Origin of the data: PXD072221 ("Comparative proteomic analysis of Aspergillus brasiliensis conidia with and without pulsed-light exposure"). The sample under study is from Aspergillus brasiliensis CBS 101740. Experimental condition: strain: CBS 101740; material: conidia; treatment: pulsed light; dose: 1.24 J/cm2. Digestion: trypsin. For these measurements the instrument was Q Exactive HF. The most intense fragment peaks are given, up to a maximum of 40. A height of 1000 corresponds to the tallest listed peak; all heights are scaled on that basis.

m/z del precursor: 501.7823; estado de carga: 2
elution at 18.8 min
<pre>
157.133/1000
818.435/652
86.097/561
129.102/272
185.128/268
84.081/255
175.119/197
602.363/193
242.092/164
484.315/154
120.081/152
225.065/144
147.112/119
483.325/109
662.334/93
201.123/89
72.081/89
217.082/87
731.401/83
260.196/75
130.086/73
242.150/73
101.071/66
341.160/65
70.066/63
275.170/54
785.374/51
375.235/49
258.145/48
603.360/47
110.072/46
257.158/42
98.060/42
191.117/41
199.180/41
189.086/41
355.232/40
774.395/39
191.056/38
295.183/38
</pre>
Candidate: AISEVQTVR (99%)
Mods: none | Chemical formula: C42H75N13O15 | Calculated mass: 1001.5506 Da | Precursor error: -0.5 ppm | Explained intensity: 59% | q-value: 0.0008 | Protein: Eukaryotic translation initiation factor 2 subunit gamma (ASPBRDRAFT_66284, A0A1L9UHY7) | Precursor neutral mass: 1001.550 Da
Matched peaks: 72.081 (imm V), 86.097 (imm L/I), 101.071 (imm Q), 157.133 (a2), 175.119 (y1), 185.128 (b2), 189.086 (internal SE-CO), 201.123 (internal IS), 217.082 (internal SE), 257.158 (y2-NH3), 375.235 (y3), 602.363 (y5), 731.401 (y6), 818.435 (y7)